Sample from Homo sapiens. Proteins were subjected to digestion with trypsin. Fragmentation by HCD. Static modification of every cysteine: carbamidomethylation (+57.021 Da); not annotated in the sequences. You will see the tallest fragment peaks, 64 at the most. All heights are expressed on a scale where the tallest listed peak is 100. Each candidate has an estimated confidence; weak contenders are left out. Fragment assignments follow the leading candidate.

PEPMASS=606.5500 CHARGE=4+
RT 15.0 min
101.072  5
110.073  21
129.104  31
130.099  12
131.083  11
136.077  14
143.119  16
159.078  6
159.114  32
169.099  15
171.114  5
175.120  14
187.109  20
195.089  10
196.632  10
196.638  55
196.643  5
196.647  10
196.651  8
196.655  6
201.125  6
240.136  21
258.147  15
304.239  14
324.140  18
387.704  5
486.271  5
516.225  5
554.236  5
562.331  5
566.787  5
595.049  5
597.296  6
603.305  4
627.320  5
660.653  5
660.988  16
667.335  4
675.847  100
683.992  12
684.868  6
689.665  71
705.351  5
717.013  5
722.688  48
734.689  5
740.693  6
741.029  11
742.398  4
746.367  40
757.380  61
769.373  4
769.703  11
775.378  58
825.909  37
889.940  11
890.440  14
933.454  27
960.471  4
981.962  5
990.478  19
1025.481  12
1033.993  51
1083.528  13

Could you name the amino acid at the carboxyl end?
The residue is arginine (R).

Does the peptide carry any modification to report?
No, nothing to report.

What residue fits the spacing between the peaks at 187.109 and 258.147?
The distance between the peaks is 71.038, which fits the residue mass of alanine (A), 71.037.

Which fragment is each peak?
175.120 -> y1 +R, 603.305 -> y4 +HQY, 960.471 -> y9, 627.320 -> y11++ +HR, 675.847 -> y12++ +P, 757.380 -> y13++ +Y, 825.909 -> y14++ +H, 889.940 -> y15++ +Q, 933.454 -> y16++ +S, 990.478 -> y17++ +N, 660.653 -> y17+++, 1033.993 -> y18++ +S, 689.665 -> y18+++, 1083.528 -> y19++ +V, 722.688 -> y19+++, 746.367 -> y20+++ +A, 775.378 -> y21+++ +S, 187.109 -> b2 +VS, 258.147 -> b3 +A, 667.335 -> y12-NH3++, 981.962 -> y17-NH3++, 1025.481 -> y18-NH3++, 169.099 -> b2-H2O, 240.136 -> b3-H2O, 159.114 -> a2, 131.083 -> internal-SA-CO, 143.119 -> internal-AV-CO, 159.078 -> internal-SA, 171.114 -> internal-AV, 516.225 -> internal-SQHY, 101.072 -> imm(Q), 110.073 -> imm(H), 136.077 -> imm(Y), 890.440 -> y15++ iso1

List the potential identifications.
VSAVSNSQHYPHRGSGGVHQYR, probability 90%

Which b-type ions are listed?
b2 and b3.

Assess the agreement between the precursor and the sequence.
From the calculated m/z, 606.5482, an error of +2.9 ppm follows.

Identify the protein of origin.
Histone-lysine N-methyltransferase SETD5 (SETD5, Q9C0A6), residues 1405 to 1426.

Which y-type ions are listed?
y1, y4, y9, y11, y12, y13, y14, y15, y16, y17, y18, y19, y20 and y21.